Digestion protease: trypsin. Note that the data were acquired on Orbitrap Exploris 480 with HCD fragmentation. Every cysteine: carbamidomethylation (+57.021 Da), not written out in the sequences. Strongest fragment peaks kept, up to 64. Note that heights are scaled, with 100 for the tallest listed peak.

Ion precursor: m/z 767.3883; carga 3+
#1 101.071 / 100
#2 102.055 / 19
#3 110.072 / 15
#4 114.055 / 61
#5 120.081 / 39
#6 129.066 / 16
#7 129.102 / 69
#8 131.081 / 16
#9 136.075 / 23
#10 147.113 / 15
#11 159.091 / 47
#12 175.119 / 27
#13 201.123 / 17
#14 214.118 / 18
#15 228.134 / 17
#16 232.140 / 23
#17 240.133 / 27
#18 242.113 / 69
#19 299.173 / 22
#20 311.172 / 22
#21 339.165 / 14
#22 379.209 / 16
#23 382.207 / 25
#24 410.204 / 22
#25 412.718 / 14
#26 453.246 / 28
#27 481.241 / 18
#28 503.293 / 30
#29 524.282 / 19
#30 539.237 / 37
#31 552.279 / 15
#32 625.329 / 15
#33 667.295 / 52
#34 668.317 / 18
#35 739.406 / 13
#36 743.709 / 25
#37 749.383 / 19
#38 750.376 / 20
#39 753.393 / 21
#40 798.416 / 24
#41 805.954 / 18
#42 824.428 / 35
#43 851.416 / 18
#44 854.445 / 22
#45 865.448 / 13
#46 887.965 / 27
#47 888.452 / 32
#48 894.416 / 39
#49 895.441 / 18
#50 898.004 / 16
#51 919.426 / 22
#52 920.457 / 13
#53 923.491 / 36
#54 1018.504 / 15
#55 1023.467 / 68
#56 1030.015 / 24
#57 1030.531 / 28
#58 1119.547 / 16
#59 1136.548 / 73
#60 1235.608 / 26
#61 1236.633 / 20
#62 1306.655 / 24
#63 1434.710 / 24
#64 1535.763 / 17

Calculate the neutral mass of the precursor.
2299.143 Da; that is (m/z − 1.00728) times 3.

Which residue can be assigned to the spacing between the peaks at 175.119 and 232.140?
Delta = 57.021; match: glycine (G) (residue mass 57.021).

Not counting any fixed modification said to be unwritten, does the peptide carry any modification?
Yes, the peptide is modified: acetylation on the N-terminus.

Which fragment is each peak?
175.119 (y1); 232.140 (y2); 379.209 (y3); 539.237 (y4); 667.295 (y5); 894.416 (y7); 1023.467 (y8); 1136.548 (y9); 1235.608 (y10); 1306.655 (y11); 1434.710 (y13); 1535.763 (y14); 1030.015 (y21^2+); 114.055 (b1); 242.113 (b2); 339.165 (b3); 410.204 (b4); 481.241 (b5); 552.279 (b6); 214.118 (a2); 311.172 (a3); 382.207 (a4); 453.246 (a5); 524.282 (a6); 129.066 (internal-GA); 228.134 (internal-QV); 240.133 (internal-PAA); 299.173 (internal-GAAV); 101.071 (imm. Q); 102.055 (imm. E); 120.081 (imm. F)

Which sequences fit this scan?
[+42.0106]-AQPAAAAAATGAAVIEQVQCFGR
Assignment confidence: 0.99

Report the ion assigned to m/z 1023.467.
The ion observed at m/z 1023.467 is y8. It represents the last 8 residues (EQVQCFGR), charge 1+.

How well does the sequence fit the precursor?
By calculation the m/z is 767.3866, which means an error of +2.2 ppm.

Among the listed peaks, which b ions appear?
b1, b2, b3, b4, b5 and b6.